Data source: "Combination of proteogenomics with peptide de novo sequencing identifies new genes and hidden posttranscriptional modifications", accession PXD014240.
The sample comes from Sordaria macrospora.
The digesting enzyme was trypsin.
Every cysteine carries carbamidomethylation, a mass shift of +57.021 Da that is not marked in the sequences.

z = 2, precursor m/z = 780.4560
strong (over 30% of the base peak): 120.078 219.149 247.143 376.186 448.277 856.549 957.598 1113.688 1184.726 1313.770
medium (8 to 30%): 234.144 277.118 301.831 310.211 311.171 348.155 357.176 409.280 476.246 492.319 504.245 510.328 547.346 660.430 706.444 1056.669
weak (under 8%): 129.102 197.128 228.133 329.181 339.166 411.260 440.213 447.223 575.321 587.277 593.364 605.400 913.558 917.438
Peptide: VFEAGVTPVLVTISK
Est. probability: 0.99
Mods: none
Theoretical neutral mass: 1558.8970 Da
Error: +0.3 ppm
Share of listed intensity explained: 83%
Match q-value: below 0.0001
Organism: Sordaria macrospora
Observed mass: 1558.897 Da
Residues whose order the peaks leave open: V1-F2, P8-V9, T12-I13, S14-K15
Peaks accounted for:
ion	m/z
y2	234.144
y4	448.277
y5	547.346
y6	660.430
y8	856.549
y9	957.598
y10	1056.669
y11	1113.688
y12	1184.726
y13	1313.770
b2	247.143
b3	376.186
b4	447.223
b5	504.245
y1-H2O	129.102
a2	219.149
internal PV	197.128
internal AGV	228.133
internal FE	277.118
internal PVL	310.211
internal AGVT	329.181
internal FEA	348.155
internal EAGV	357.176
internal PVLV	409.280
internal TPVL	411.260
internal PVLVT	510.328